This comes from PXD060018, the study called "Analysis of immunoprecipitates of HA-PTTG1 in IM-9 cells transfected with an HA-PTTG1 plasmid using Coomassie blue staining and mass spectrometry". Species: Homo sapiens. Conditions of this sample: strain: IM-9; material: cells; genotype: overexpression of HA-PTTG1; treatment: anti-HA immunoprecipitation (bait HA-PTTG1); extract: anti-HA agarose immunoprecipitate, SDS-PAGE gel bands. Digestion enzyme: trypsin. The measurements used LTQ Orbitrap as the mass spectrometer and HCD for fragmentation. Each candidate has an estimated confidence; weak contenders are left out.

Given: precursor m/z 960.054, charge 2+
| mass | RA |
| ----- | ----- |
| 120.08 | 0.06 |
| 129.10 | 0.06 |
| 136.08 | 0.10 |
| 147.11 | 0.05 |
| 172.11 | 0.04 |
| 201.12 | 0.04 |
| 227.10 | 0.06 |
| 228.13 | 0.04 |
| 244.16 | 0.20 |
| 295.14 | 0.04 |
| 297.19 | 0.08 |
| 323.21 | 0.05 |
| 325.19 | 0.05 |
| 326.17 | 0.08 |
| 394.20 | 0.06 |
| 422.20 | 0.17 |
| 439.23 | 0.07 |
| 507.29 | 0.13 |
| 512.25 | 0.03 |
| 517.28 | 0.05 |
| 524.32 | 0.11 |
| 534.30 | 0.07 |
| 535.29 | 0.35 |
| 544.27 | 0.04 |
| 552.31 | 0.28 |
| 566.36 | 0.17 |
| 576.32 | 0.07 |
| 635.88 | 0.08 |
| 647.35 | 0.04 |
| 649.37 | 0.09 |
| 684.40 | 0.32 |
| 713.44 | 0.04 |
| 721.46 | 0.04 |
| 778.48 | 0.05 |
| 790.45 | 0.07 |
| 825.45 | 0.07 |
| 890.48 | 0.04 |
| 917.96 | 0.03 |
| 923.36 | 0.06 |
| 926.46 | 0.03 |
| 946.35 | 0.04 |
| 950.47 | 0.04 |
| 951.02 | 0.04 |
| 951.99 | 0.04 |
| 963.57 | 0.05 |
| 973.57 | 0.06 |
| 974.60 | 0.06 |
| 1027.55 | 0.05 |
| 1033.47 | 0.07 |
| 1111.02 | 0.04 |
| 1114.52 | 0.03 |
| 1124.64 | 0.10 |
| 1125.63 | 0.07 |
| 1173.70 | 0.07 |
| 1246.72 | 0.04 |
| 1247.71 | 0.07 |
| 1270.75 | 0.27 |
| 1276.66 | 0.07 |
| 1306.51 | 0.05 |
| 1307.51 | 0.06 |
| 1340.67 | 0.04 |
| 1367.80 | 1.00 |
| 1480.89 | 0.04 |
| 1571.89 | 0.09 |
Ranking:
* GPGLNLPPPIGGAGPPLGLPK	0.99
Modifications: none
Elemental formula: C90H147N23O23
Theoretical neutral mass: 1918.1040 Da
Share of listed intensity explained: 58%
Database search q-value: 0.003
Protein: Proline-rich protein PRCC (PRCC, Q92733)
Measured neutral mass: 1918.093 Da
Residues the ladder does not order: G1-L4, P9-I10, G11-A13, P15-L19
Explained peaks: y1 at 147.11 | y2 at 244.16 | y7 at 721.46 | y8 at 778.48 | y11 at 963.57 | y13 at 1173.70 | y14 at 1270.75 | y14++ at 635.88 | y15 at 1367.80 | y15++ at 684.40 | y16 at 1480.89 | b4 at 325.19 | b5 at 439.23 | b6 at 552.31 | b7 at 649.37 | y1-H2O at 129.10 | b5-NH3 at 422.20 | b6-H2O at 534.30 | b6-NH3 at 535.29 | a4 at 297.19 | a6 at 524.32